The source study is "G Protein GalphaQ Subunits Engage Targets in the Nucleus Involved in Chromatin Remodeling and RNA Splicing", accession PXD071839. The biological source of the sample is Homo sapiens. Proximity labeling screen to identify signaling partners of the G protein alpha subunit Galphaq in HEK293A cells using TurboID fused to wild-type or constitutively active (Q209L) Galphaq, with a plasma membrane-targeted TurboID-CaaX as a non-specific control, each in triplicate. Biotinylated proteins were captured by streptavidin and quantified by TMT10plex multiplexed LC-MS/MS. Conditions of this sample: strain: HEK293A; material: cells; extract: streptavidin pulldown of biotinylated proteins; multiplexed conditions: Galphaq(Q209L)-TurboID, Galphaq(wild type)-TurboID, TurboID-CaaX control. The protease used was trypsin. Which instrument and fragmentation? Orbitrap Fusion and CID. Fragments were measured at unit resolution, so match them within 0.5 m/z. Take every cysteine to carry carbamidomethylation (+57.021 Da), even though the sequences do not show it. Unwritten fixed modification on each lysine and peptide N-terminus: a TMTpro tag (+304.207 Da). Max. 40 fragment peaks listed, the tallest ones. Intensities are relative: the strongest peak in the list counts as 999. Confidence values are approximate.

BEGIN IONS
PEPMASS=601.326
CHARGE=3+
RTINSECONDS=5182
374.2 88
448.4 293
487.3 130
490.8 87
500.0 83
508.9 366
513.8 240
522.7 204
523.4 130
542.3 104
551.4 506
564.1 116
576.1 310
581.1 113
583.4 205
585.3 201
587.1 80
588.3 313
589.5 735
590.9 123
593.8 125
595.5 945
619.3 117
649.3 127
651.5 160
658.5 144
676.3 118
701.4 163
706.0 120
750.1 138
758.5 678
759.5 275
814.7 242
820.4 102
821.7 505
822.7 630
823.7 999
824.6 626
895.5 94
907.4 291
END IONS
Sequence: WQGSGSHGLTIAQR - 99%
Modified residues: only the fixed ones
Matched intensity: 49%
Cleavages seen: 10 of 13
Protein match: Neuroblast differentiation-associated protein AHNAK (AHNAK, Q09666)
Residues: 15-28
Taxon: Homo sapiens
Observed mass: 1800.956 Da
Residues the ladder does not order: W1-Q2, S4-G5, A12-Q13
Explained peaks: 374.2 y3; 448.4 y8++; 487.3 y4; 513.8 b7-H2O++; 522.7 b7++; 542.3 b8-H2O++; 551.4 b8++; 564.1 y11++; 588.3 y5; 595.5 p-H2O+++; 619.3 b2; 649.3 b10-H2O++; 658.5 b10++; 676.3 b3; 701.4 y6; 706.0 b11-H2O++; 758.5 y7; 759.5 y7 M+1; 814.7 b13++; 820.4 b5; 895.5 y8; 907.4 b6